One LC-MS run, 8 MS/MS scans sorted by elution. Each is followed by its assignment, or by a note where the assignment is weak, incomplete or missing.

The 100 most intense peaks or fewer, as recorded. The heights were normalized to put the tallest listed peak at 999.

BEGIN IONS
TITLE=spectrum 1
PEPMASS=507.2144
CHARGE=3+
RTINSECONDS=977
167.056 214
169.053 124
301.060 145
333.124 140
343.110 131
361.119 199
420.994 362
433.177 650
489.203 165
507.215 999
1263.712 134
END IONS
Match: (tmt)-TSEGRSC(cam)Y(ph)NH
Match probability: 15%
Competing matches: (tmt)-TS(ph)EGRSC(cam)YNH [15%]; (tmt)-TSEGRS(ph)C(cam)YNH [15%]; (tmt)-T(ph)SEGRSC(cam)YNH [10%]; something else [45%]
Peak assignments (first sequence): 507.215 is p+++

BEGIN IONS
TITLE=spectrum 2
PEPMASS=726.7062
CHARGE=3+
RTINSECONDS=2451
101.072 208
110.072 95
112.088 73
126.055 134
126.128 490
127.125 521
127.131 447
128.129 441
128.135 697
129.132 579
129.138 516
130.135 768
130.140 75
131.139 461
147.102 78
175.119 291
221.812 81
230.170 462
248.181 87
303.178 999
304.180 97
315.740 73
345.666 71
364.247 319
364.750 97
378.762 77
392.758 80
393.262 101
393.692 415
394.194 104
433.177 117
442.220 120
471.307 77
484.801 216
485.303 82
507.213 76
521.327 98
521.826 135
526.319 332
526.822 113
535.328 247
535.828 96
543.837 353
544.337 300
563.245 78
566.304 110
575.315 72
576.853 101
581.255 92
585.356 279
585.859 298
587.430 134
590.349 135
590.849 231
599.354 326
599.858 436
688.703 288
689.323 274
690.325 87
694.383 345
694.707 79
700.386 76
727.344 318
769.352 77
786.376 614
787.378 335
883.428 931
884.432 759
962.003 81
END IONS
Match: (tmt)-K(tmt)AS(ph)GPSTQPPPSSDGAR
Match probability: 98%
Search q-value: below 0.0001
Peak assignments: 175.119 is y1, 303.178 is y3, 689.323 is y7, 786.376 is y8, 393.692 is y8++, 883.428 is y9, 442.220 is y9++, 587.430 is b1, 769.352 is y8-NH3, 364.247 is b3-H3PO4++, 392.758 is b4-H3PO4++, 484.801 is b6-H3PO4++, 535.328 is b7-H3PO4++, 575.315 is b7-H2O++, 599.354 is b8-H3PO4++, 581.255 is internal PPPSSD, 101.072 is imm Q, 112.088 is imm R-NH3, 230.170 is intact tag, 126.128 is reporter ion, 127.125 is reporter ion, 127.131 is reporter ion, 128.129 is reporter ion, 128.135 is reporter ion, 129.132 is reporter ion, 129.138 is reporter ion, 130.135 is reporter ion, 130.140 is reporter ion, 131.139 is reporter ion, 304.180 is y3 iso1, 364.750 is b3-H3PO4++ iso1, 394.194 is y8++ iso1, 485.303 is b6-H3PO4++ iso1, 535.828 is b7-H3PO4++ iso1, 599.858 is b8-H3PO4++ iso1, 690.325 is y7 iso1, 787.378 is y8 iso1, 884.432 is y9 iso1

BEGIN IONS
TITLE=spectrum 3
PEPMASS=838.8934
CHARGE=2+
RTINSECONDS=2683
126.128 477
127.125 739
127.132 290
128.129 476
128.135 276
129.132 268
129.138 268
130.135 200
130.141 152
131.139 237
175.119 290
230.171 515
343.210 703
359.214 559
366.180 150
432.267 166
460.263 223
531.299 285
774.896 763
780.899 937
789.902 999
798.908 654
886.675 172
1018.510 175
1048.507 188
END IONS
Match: (tmt)-ETAPTSTYSS(ph)PAR
Match probability: 55%
Competing matches: (tmt)-ETAPTS(ph)TYSSPAR [10%]; (tmt)-ETAPT(ph)STYSSPAR [10%]; (tmt)-ETAPTSTYS(ph)SPAR [5%]; something else [20%]
Peak assignments (first sequence): 175.119 is y1, 343.210 is y3, 359.214 is b1, 460.263 is b2, 531.299 is b3, 1048.507 is y10-H3PO4, 432.267 is a2, 789.902 is p-H3PO4++, 230.171 is intact tag, 126.128 is reporter ion, 127.125 is reporter ion, 127.132 is reporter ion, 128.129 is reporter ion, 128.135 is reporter ion, 129.132 is reporter ion, 129.138 is reporter ion, 130.135 is reporter ion, 130.141 is reporter ion, 131.139 is reporter ion

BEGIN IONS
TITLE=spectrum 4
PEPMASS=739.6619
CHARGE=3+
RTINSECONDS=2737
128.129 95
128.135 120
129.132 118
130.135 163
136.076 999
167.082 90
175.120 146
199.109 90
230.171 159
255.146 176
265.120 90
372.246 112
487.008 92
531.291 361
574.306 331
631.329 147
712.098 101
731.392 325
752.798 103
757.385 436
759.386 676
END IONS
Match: (tmt)-AASDGQYENQS(ph)PEATSPR
Match probability: 85%
Competing matches: something else [15%]
Peak assignments: 175.120 is y1, 531.291 is y5, 757.385 is y7, 372.246 is b2, 574.306 is b4, 631.329 is b5, 759.386 is b6, 255.146 is y2-NH3, 731.392 is a6, 136.076 is imm Y, 230.171 is intact tag, 128.129 is reporter ion, 128.135 is reporter ion, 129.132 is reporter ion, 130.135 is reporter ion

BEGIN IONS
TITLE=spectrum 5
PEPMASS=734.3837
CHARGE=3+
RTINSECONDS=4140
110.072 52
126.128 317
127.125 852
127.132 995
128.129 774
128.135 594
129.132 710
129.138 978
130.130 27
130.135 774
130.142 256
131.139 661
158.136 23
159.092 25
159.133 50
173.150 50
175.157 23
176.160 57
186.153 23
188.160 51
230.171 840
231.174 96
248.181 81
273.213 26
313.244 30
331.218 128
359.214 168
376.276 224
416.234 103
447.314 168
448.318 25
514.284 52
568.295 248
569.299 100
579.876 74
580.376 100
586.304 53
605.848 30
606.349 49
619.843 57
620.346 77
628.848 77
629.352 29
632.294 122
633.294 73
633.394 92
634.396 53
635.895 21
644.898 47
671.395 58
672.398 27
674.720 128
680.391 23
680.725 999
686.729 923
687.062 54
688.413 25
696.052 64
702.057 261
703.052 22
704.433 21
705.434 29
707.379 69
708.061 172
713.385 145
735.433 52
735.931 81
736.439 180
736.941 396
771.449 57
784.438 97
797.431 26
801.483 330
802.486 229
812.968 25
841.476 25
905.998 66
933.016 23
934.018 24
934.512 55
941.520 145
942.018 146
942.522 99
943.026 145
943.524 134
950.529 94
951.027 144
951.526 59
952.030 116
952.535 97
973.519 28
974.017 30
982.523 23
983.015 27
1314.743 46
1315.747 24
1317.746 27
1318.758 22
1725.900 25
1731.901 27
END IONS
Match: (tmt)-EGM(ox)S(ph)PSEK(tmt)PAWAK(tmt)
Match probability: 99%
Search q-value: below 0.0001
Peak assignments: 376.276 is y1, 447.314 is y2, 633.394 is y3, 704.433 is y4, 801.483 is y5, 579.876 is y6++, 736.439 is y9++, 359.214 is b1, 416.234 is b2, 632.294 is b4-H3PO4, 331.218 is a1, 671.395 is internal PSEK(tmt), 159.092 is imm W, 230.171 is intact tag, 126.128 is reporter ion, 127.125 is reporter ion, 127.132 is reporter ion, 128.129 is reporter ion, 128.135 is reporter ion, 129.132 is reporter ion, 129.138 is reporter ion, 130.130 is reporter ion, 130.135 is reporter ion, 130.142 is reporter ion, 131.139 is reporter ion, 231.174 is intact tag iso1, 448.318 is y2 iso1, 580.376 is y6++ iso1, 633.294 is b4-H3PO4 iso1, 634.396 is y3 iso1, 672.398 is internal PSEK(tmt) iso1, 802.486 is y5 iso1

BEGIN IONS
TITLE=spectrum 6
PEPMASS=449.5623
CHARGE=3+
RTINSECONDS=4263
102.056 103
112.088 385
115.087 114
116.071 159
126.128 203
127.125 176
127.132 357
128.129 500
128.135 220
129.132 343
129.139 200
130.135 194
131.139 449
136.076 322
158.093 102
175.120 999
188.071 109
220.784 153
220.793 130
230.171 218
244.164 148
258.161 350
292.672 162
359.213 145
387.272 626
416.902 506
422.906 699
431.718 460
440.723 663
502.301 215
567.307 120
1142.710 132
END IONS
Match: (tmt)-ERS(ph)YDLVR
Match probability: 99%
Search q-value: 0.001
Peak assignments: 175.120 is y1, 387.272 is y3, 502.301 is y4, 359.213 is b1, 258.161 is b2++, 158.093 is y1-NH3, 292.672 is b3-H3PO4++, 431.718 is b5-H3PO4++, 416.902 is p-H3PO4+++, 102.056 is imm E, 112.088 is imm R-NH3, 136.076 is imm Y, 230.171 is intact tag, 126.128 is reporter ion, 127.125 is reporter ion, 127.132 is reporter ion, 128.129 is reporter ion, 128.135 is reporter ion, 129.132 is reporter ion, 129.139 is reporter ion, 130.135 is reporter ion, 131.139 is reporter ion

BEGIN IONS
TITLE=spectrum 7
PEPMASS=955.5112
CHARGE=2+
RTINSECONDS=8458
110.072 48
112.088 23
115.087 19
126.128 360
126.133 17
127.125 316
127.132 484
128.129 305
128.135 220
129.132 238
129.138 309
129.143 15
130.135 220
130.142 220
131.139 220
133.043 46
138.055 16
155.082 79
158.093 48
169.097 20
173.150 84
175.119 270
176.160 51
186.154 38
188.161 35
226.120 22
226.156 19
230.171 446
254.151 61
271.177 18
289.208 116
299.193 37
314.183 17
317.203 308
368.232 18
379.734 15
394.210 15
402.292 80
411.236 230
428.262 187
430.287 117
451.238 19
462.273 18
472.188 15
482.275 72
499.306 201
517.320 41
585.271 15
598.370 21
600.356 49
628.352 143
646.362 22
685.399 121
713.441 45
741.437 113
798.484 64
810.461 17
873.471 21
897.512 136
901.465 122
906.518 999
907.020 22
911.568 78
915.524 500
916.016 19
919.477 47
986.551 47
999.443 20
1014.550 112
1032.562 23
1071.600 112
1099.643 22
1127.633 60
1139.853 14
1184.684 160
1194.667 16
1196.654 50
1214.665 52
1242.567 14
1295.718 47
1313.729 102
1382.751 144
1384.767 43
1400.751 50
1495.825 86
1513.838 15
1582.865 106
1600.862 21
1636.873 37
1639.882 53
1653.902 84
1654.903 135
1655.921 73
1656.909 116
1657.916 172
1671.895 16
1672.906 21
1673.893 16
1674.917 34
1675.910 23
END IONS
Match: (tmt)-SLS(ph)ELC(cam)LISVAPGVR
Match probability: 99%
Peak assignments: 175.119 is y1, 428.262 is y4, 598.370 is y6, 685.399 is y7, 798.484 is y8, 911.568 is y9, 1071.600 is y10, 1184.684 is y11, 1313.729 is y12, 317.203 is b1, 430.287 is b2, 999.443 is b6, 158.093 is y1-NH3, 314.183 is y3-NH3, 411.236 is y4-NH3, 482.275 is y5-NH3, 1295.718 is y12-H2O, 1382.751 is y13-H3PO4, 1495.825 is y14-H3PO4, 628.352 is b4-H3PO4, 741.437 is b5-H3PO4, 901.465 is b6-H3PO4, 1014.550 is b7-H3PO4, 1127.633 is b8-H3PO4, 1214.665 is b9-H3PO4, 1384.767 is b11-H3PO4, 289.208 is a1, 402.292 is a2, 906.518 is p-H3PO4++, 155.082 is internal PG, 169.097 is internal AP, 226.120 is internal APG, 254.151 is internal PGV, 112.088 is imm R-NH3, 133.043 is imm C(cam), 230.171 is intact tag, 126.128 is reporter ion, 126.133 is reporter ion, 127.125 is reporter ion, 127.132 is reporter ion, 128.129 is reporter ion, 128.135 is reporter ion, 129.132 is reporter ion, 129.138 is reporter ion, 129.143 is reporter ion, 130.135 is reporter ion, 130.142 is reporter ion, 131.139 is reporter ion, 907.020 is p-H3PO4++ iso1

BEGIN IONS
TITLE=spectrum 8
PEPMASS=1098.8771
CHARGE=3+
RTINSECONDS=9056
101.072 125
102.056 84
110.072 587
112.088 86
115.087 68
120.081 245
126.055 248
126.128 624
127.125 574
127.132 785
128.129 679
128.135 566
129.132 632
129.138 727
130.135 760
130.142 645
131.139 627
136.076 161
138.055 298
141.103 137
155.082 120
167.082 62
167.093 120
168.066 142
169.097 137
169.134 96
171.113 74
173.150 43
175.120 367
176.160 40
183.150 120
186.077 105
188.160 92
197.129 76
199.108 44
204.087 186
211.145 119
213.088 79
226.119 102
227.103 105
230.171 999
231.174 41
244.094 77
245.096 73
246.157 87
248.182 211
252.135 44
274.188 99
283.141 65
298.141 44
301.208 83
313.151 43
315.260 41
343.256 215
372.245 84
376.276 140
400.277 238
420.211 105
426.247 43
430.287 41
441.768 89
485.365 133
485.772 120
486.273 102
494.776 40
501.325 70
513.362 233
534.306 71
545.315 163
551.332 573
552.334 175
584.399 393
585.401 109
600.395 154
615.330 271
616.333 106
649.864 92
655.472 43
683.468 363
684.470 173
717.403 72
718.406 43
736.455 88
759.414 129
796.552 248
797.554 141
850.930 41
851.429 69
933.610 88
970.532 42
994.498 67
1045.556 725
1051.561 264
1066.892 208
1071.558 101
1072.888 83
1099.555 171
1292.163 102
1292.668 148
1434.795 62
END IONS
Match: (tmt)-LGIAVIHGEAQDAESDLVDGRHS(ph)PPM(ox)VR
Match probability: 60%
Competing matches: (tmt)-LGIAVIHGEAQDAES(ph)DLVDGRHSPPM(ox)VR [30%]
Peak assignments (first sequence): 175.120 is y1, 274.188 is y2, 615.330 is y5, 343.256 is b1, 400.277 is b2, 513.362 is b3, 584.399 is b4, 683.468 is b5, 796.552 is b6, 933.610 is b7, 717.403 is b12++, 551.332 is b9-H2O++, 315.260 is a1, 485.365 is a3, 655.472 is a5, 101.072 is imm Q, 102.056 is imm E, 110.072 is imm H, 112.088 is imm R-NH3, 230.171 is intact tag, 126.128 is reporter ion, 127.125 is reporter ion, 127.132 is reporter ion, 128.129 is reporter ion, 128.135 is reporter ion, 129.132 is reporter ion, 129.138 is reporter ion, 130.135 is reporter ion, 130.142 is reporter ion, 131.139 is reporter ion, 231.174 is intact tag iso1, 585.401 is b4 iso1, 616.333 is y5 iso1, 684.470 is b5 iso1, 797.554 is b6 iso1

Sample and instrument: The sample was taken from Mus musculus. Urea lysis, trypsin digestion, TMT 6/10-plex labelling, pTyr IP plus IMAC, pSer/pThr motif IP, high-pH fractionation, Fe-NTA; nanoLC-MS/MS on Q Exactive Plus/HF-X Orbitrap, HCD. Conditions of this sample: method: TMT labelled, phosphopeptide enrichment, LC-MS/MS. Cleaved with trypsin. Fragmented by HCD.